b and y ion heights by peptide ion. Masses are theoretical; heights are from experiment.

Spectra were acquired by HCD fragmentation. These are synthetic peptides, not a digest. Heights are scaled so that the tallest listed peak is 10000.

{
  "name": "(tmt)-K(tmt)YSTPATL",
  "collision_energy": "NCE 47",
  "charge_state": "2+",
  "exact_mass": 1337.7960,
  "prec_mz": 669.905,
  "peakList": [
  {"mz": 132.102, "abundance": 3114, "ann": "y1"},
  {"mz": 233.150, "abundance": 6721, "ann": "y2"},
  {"mz": 304.187, "abundance": 492, "ann": "y3"},
  {"mz": 401.239, "abundance": 984, "ann": "y4"},
  {"mz": 469.789, "abundance": 10000, "ann": "b4++"},
  {"mz": 518.316, "abundance": 1148, "ann": "b5++"},
  {"mz": 553.834, "abundance": 1312, "ann": "b6++"},
  {"mz": 587.428, "abundance": 7542, "ann": "b1"},
  {"mz": 750.491, "abundance": 2296, "ann": "b2"},
  {"mz": 837.523, "abundance": 2624, "ann": "b3"},
  {"mz": 938.571, "abundance": 1312, "ann": "b4"}
]
}

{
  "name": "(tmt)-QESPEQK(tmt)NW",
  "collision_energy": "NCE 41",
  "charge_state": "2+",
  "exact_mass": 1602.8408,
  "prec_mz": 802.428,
  "peakList": [
  {"mz": 205.097, "abundance": 100, "ann": "y1"},
  {"mz": 319.140, "abundance": 200, "ann": "y2"},
  {"mz": 358.229, "abundance": 7798, "ann": "b1"},
  {"mz": 487.271, "abundance": 10000, "ann": "b2"},
  {"mz": 574.303, "abundance": 7002, "ann": "b3"},
  {"mz": 643.361, "abundance": 1300, "ann": "b7++"},
  {"mz": 671.356, "abundance": 500, "ann": "b4"},
  {"mz": 676.398, "abundance": 3101, "ann": "y3"},
  {"mz": 700.383, "abundance": 1000, "ann": "b8++"},
  {"mz": 800.399, "abundance": 3501, "ann": "b5"},
  {"mz": 804.457, "abundance": 2200, "ann": "y4"},
  {"mz": 928.457, "abundance": 2400, "ann": "b6"},
  {"mz": 933.499, "abundance": 500, "ann": "y5"},
  {"mz": 1030.552, "abundance": 3401, "ann": "y6"},
  {"mz": 1117.584, "abundance": 1700, "ann": "y7"},
  {"mz": 1246.627, "abundance": 1600, "ann": "y8"}
]
}

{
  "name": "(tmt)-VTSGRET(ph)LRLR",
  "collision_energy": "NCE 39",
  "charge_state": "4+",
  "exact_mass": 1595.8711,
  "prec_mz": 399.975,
  "peakList": [
  {"mz": 175.119, "abundance": 8599, "ann": "y1"},
  {"mz": 222.656, "abundance": 1100, "ann": "y3++"},
  {"mz": 279.198, "abundance": 7100, "ann": "y4++"},
  {"mz": 288.203, "abundance": 5698, "ann": "y2"},
  {"mz": 329.239, "abundance": 10000, "ann": "b1"},
  {"mz": 365.724, "abundance": 3799, "ann": "b5++"},
  {"mz": 430.286, "abundance": 3101, "ann": "b2"},
  {"mz": 517.318, "abundance": 1000, "ann": "b3"},
  {"mz": 574.340, "abundance": 1000, "ann": "b4"}
]
}

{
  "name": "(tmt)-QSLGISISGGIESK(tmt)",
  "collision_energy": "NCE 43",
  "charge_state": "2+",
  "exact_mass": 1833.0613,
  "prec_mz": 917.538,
  "peakList": [
  {"mz": 358.229, "abundance": 9199, "ann": "b1"},
  {"mz": 376.276, "abundance": 6602, "ann": "y1"},
  {"mz": 445.261, "abundance": 9302, "ann": "b2"},
  {"mz": 463.308, "abundance": 5601, "ann": "y2"},
  {"mz": 558.345, "abundance": 4399, "ann": "b3"},
  {"mz": 592.350, "abundance": 2200, "ann": "y3"},
  {"mz": 615.366, "abundance": 10000, "ann": "b4"},
  {"mz": 705.434, "abundance": 700, "ann": "y4"},
  {"mz": 728.450, "abundance": 3201, "ann": "b5"},
  {"mz": 762.456, "abundance": 1000, "ann": "y5"},
  {"mz": 815.482, "abundance": 2900, "ann": "b6"},
  {"mz": 819.477, "abundance": 1700, "ann": "y6"},
  {"mz": 906.509, "abundance": 2000, "ann": "y7"},
  {"mz": 928.567, "abundance": 400, "ann": "b7"},
  {"mz": 1015.599, "abundance": 300, "ann": "b8"},
  {"mz": 1019.593, "abundance": 500, "ann": "y8"},
  {"mz": 1072.620, "abundance": 500, "ann": "b9"},
  {"mz": 1106.625, "abundance": 1100, "ann": "y9"},
  {"mz": 1129.641, "abundance": 500, "ann": "b10"},
  {"mz": 1242.725, "abundance": 300, "ann": "b11"},
  {"mz": 1276.731, "abundance": 300, "ann": "y11"}
]
}

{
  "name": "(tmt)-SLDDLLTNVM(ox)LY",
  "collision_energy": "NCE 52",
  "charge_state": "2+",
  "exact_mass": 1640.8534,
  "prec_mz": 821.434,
  "peakList": [
  {"mz": 182.081, "abundance": 100, "ann": "y1"},
  {"mz": 317.202, "abundance": 800, "ann": "b1"},
  {"mz": 430.286, "abundance": 500, "ann": "b2"},
  {"mz": 545.313, "abundance": 1600, "ann": "b3"},
  {"mz": 660.340, "abundance": 10000, "ann": "b4"},
  {"mz": 773.424, "abundance": 2300, "ann": "b5"},
  {"mz": 886.508, "abundance": 400, "ann": "b6"}
]
}

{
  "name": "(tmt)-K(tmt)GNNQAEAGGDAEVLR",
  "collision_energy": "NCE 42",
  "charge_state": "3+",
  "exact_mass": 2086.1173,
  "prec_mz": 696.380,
  "peakList": [
  {"mz": 175.119, "abundance": 10000, "ann": "y1"},
  {"mz": 288.203, "abundance": 1100, "ann": "y2"},
  {"mz": 294.218, "abundance": 600, "ann": "b1++"},
  {"mz": 322.728, "abundance": 400, "ann": "b2++"},
  {"mz": 379.750, "abundance": 1801, "ann": "b3++"},
  {"mz": 387.271, "abundance": 2800, "ann": "y3"},
  {"mz": 436.771, "abundance": 4099, "ann": "b4++"},
  {"mz": 500.801, "abundance": 7402, "ann": "b5++"},
  {"mz": 516.314, "abundance": 600, "ann": "y4"},
  {"mz": 536.319, "abundance": 3601, "ann": "b6++"},
  {"mz": 587.351, "abundance": 8198, "ann": "y5"},
  {"mz": 600.841, "abundance": 4700, "ann": "b7++"},
  {"mz": 636.359, "abundance": 1400, "ann": "b8++"},
  {"mz": 644.450, "abundance": 100, "ann": "b2"},
  {"mz": 664.870, "abundance": 800, "ann": "b9++"},
  {"mz": 693.380, "abundance": 500, "ann": "b10++"},
  {"mz": 702.378, "abundance": 400, "ann": "y6"},
  {"mz": 750.894, "abundance": 3501, "ann": "b11++"},
  {"mz": 758.492, "abundance": 300, "ann": "b3"},
  {"mz": 759.400, "abundance": 500, "ann": "y7"},
  {"mz": 786.413, "abundance": 900, "ann": "b12++"},
  {"mz": 816.421, "abundance": 2100, "ann": "y8"},
  {"mz": 850.934, "abundance": 800, "ann": "b13++"},
  {"mz": 872.535, "abundance": 600, "ann": "b4"},
  {"mz": 887.458, "abundance": 2500, "ann": "y9"},
  {"mz": 900.468, "abundance": 200, "ann": "b14++"},
  {"mz": 1000.594, "abundance": 300, "ann": "b5"},
  {"mz": 1016.501, "abundance": 1200, "ann": "y10"},
  {"mz": 1087.538, "abundance": 1100, "ann": "y11"},
  {"mz": 1215.596, "abundance": 200, "ann": "y12"},
  {"mz": 1329.639, "abundance": 200, "ann": "y13"},
  {"mz": 1500.704, "abundance": 200, "ann": "y15"}
]
}

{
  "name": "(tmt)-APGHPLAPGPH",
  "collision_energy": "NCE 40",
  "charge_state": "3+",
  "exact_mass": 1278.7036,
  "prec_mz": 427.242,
  "peakList": [
  {"mz": 156.077, "abundance": 4700, "ann": "y1"},
  {"mz": 253.130, "abundance": 4700, "ann": "y2"},
  {"mz": 296.674, "abundance": 3799, "ann": "b4++"},
  {"mz": 301.207, "abundance": 7402, "ann": "b1"},
  {"mz": 310.151, "abundance": 3101, "ann": "y3"},
  {"mz": 345.200, "abundance": 1000, "ann": "b5++"},
  {"mz": 398.260, "abundance": 1300, "ann": "b2"},
  {"mz": 401.742, "abundance": 1100, "ann": "b6++"},
  {"mz": 407.204, "abundance": 7598, "ann": "y4"},
  {"mz": 437.261, "abundance": 1100, "ann": "b7++"},
  {"mz": 455.282, "abundance": 10000, "ann": "b3"},
  {"mz": 478.241, "abundance": 1600, "ann": "y5"},
  {"mz": 591.325, "abundance": 300, "ann": "y6"},
  {"mz": 592.340, "abundance": 3701, "ann": "b4"},
  {"mz": 688.378, "abundance": 100, "ann": "y7"},
  {"mz": 689.393, "abundance": 100, "ann": "b5"}
]
}

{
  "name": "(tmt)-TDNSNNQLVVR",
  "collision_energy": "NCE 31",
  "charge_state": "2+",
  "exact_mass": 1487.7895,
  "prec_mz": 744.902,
  "peakList": [
  {"mz": 175.119, "abundance": 6450, "ann": "y1"},
  {"mz": 274.187, "abundance": 323, "ann": "y2"},
  {"mz": 331.218, "abundance": 2258, "ann": "b1"},
  {"mz": 373.256, "abundance": 645, "ann": "y3"},
  {"mz": 446.245, "abundance": 10000, "ann": "b2"},
  {"mz": 560.288, "abundance": 1290, "ann": "b3"},
  {"mz": 761.363, "abundance": 645, "ann": "b5"},
  {"mz": 875.406, "abundance": 1613, "ann": "b6"},
  {"mz": 929.516, "abundance": 1613, "ann": "y8"},
  {"mz": 1003.464, "abundance": 3872, "ann": "b7"},
  {"mz": 1043.559, "abundance": 9355, "ann": "y9"},
  {"mz": 1116.548, "abundance": 4194, "ann": "b8"},
  {"mz": 1158.586, "abundance": 2903, "ann": "y10"},
  {"mz": 1215.617, "abundance": 3872, "ann": "b9"},
  {"mz": 1314.685, "abundance": 4194, "ann": "b10"}
]
}

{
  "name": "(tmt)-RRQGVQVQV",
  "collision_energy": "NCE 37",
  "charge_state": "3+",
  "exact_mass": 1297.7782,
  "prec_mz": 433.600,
  "peakList": [
  {"mz": 118.086, "abundance": 1300, "ann": "y1"},
  {"mz": 246.145, "abundance": 100, "ann": "y2"},
  {"mz": 335.719, "abundance": 200, "ann": "b3++"},
  {"mz": 364.230, "abundance": 400, "ann": "b4++"},
  {"mz": 413.764, "abundance": 1801, "ann": "b5++"},
  {"mz": 477.793, "abundance": 10000, "ann": "b6++"},
  {"mz": 527.328, "abundance": 1899, "ann": "b7++"},
  {"mz": 591.357, "abundance": 800, "ann": "b8++"},
  {"mz": 954.579, "abundance": 100, "ann": "b6"}
]
}

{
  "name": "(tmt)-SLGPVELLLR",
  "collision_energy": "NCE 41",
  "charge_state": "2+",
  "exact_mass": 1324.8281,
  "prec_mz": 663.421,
  "peakList": [
  {"mz": 175.119, "abundance": 7500, "ann": "y1"},
  {"mz": 288.203, "abundance": 900, "ann": "y2"},
  {"mz": 317.202, "abundance": 5000, "ann": "b1"},
  {"mz": 401.287, "abundance": 600, "ann": "y3"},
  {"mz": 430.286, "abundance": 2400, "ann": "b2"},
  {"mz": 487.308, "abundance": 4199, "ann": "b3"},
  {"mz": 514.371, "abundance": 3601, "ann": "y4"},
  {"mz": 584.361, "abundance": 400, "ann": "b4"},
  {"mz": 643.414, "abundance": 500, "ann": "y5"},
  {"mz": 683.429, "abundance": 3101, "ann": "b5"},
  {"mz": 742.482, "abundance": 300, "ann": "y6"},
  {"mz": 812.472, "abundance": 10000, "ann": "b6"},
  {"mz": 839.535, "abundance": 1500, "ann": "y7"},
  {"mz": 896.556, "abundance": 3799, "ann": "y8"},
  {"mz": 925.556, "abundance": 4900, "ann": "b7"},
  {"mz": 1009.640, "abundance": 2200, "ann": "y9"},
  {"mz": 1038.640, "abundance": 1801, "ann": "b8"},
  {"mz": 1151.724, "abundance": 1200, "ann": "b9"}
]
}

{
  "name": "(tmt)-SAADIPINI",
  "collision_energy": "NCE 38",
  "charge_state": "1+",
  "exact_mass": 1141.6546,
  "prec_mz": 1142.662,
  "peakList": [
  {"mz": 246.145, "abundance": 200, "ann": "y2"},
  {"mz": 317.202, "abundance": 600, "ann": "b1"},
  {"mz": 388.239, "abundance": 800, "ann": "b2"},
  {"mz": 456.282, "abundance": 100, "ann": "y4"},
  {"mz": 459.276, "abundance": 700, "ann": "b3"},
  {"mz": 574.303, "abundance": 10000, "ann": "b4"},
  {"mz": 687.387, "abundance": 1100, "ann": "b5"},
  {"mz": 784.440, "abundance": 300, "ann": "b6"}
]
}